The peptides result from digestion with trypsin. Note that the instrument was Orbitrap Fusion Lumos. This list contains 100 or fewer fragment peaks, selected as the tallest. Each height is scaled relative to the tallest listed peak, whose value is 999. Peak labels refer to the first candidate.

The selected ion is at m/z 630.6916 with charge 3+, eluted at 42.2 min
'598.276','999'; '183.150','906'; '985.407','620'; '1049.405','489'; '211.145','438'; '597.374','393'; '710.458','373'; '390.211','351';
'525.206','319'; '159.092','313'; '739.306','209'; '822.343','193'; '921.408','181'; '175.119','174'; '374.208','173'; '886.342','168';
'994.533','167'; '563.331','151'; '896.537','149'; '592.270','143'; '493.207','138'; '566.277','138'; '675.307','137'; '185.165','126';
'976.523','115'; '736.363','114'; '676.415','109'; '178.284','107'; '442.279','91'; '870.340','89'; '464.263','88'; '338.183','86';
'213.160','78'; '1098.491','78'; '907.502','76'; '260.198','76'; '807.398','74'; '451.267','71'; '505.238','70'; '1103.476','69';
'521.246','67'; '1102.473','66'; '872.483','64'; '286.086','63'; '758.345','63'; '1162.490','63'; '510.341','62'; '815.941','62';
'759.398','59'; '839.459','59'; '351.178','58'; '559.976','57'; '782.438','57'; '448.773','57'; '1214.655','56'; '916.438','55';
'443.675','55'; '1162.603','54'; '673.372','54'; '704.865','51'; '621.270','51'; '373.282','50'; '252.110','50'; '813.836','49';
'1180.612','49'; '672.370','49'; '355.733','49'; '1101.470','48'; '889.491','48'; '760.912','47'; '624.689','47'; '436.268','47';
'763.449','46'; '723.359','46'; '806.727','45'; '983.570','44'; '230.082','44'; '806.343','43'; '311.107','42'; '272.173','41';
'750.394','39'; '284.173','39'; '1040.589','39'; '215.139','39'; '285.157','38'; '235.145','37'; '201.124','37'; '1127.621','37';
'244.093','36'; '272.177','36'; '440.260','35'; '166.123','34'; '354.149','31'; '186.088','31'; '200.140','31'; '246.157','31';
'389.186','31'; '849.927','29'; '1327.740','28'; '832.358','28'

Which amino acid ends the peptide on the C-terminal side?
Lysine, symbol K.

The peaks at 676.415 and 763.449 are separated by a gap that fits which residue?
Observed difference: 87.034. Matching residue: serine (S). Residue mass: 87.032.

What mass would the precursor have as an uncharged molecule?
From (m/z − 1.00728) × 3 we get 1889.053 Da.

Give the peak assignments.
260.198 (y2 +IK); 373.282 (y3 +L); 510.341 (y4 +H); 597.374 (y5 +S); 710.458 (y6 +I); 355.733 (y6 2+); 896.537 (y7 +W); 448.773 (y7 2+); 983.570 (y8 +S); 1040.589 (y9 +G); 1127.621 (y10 +S); 1214.655 (y11 +S); 1327.740 (y12 +L); 782.438 (y14 2+ +HV); 839.459 (y15 2+ +N); 559.976 (y15 3+); 213.160 (b2 +LV); 464.263 (b4 +NH); 563.331 (b5 +V); 676.415 (b6 +L); 763.449 (b7 +S); 907.502 (b9 +SG); 994.533 (b10 +S); 1180.612 (b11 +W); 759.398 (b14 2+ +ISH); 815.941 (b15 2+ +L); 872.483 (b16 2+ +I); 440.260 (y7-NH3 2+); 889.491 (b9-H2O); 976.523 (b10-H2O); 1162.603 (b11-H2O); 750.394 (b14-H2O 2+); 185.165 (a2); 436.268 (a4); 624.689 (precursor-H2O 3+); 338.183 (int(ISH)); 351.178 (int(VNH)); 451.267 (int(ISHL)); 159.092 (imm. W)

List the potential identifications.
LVNHVLSSGSWISHLIK
Match probability: 0.99
Other contenders: none in contention